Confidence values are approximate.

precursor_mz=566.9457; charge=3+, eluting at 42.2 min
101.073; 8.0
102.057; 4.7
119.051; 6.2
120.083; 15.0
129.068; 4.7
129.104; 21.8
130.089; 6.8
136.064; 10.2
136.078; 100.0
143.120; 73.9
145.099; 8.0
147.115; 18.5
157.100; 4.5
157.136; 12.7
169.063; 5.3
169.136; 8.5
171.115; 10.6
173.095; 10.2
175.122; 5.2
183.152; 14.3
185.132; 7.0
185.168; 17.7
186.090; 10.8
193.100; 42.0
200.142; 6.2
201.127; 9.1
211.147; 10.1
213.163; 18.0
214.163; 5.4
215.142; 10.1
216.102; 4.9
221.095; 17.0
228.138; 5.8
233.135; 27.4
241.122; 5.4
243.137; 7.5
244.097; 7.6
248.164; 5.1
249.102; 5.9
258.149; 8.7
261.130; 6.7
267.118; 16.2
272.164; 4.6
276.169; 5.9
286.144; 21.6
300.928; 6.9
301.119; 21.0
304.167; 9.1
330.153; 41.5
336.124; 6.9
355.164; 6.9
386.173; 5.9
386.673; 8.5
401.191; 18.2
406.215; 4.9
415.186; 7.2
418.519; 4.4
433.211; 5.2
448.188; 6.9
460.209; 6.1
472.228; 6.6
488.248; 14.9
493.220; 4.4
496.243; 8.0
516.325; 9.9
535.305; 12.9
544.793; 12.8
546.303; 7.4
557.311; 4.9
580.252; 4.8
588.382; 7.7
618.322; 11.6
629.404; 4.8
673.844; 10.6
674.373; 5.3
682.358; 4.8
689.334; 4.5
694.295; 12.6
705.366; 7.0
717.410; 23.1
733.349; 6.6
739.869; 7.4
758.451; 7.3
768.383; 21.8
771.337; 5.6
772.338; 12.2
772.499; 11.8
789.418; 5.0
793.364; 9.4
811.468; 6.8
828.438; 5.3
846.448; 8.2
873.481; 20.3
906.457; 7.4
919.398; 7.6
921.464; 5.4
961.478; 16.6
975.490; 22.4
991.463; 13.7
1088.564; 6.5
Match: YGDQFIGEDKLEER (very strong)
PTMs: none
Calculated mass: 1697.7897 Da
Cleavages seen: 11 of 13
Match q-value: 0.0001
Protein: Arginine--tRNA ligase (argS, A0A2X0RJB0)
Organism: Brochothrix thermosphacta
Observed mass: 1697.815 Da
Ion assignments: imm. Q = 101.073, imm. E = 102.057, imm. F = 120.083, imm. Y = 136.078, y1 = 175.122, a2 = 193.100, b2 = 221.095, int. GDQ = 301.119, y2 = 304.167, b3 = 336.124, int. IGED = 415.186, y3 = 433.211, int. GDQF = 448.188, y8 2+ = 488.248, y9 2+ = 544.793, y4 = 546.303, y10 2+ = 618.322, y11-NH3 2+ = 673.844, y11 2+ = 682.358, b12-H2O 2+ = 689.334, y12 2+ = 739.869, y13 2+ = 768.383, y6 = 789.418, y8 = 975.490, y9 = 1088.564
Probable second peptide in the scan: M[Oxidation]IDEIGNVVK (2+, m/z 567.31): y1 = 147.115, b2 = 261.130, y5 = 516.325, y6 = 629.404, y7 = 758.451, y8 = 873.481

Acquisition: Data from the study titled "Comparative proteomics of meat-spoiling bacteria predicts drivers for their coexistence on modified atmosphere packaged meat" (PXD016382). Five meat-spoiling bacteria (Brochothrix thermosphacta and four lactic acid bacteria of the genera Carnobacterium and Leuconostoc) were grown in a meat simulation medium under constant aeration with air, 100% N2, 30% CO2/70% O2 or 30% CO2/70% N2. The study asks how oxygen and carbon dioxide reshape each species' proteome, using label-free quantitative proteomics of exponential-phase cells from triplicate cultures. Protease for the digest: trypsin. The spectra come from Q Exactive HF-X, and fragmentation was by HCD.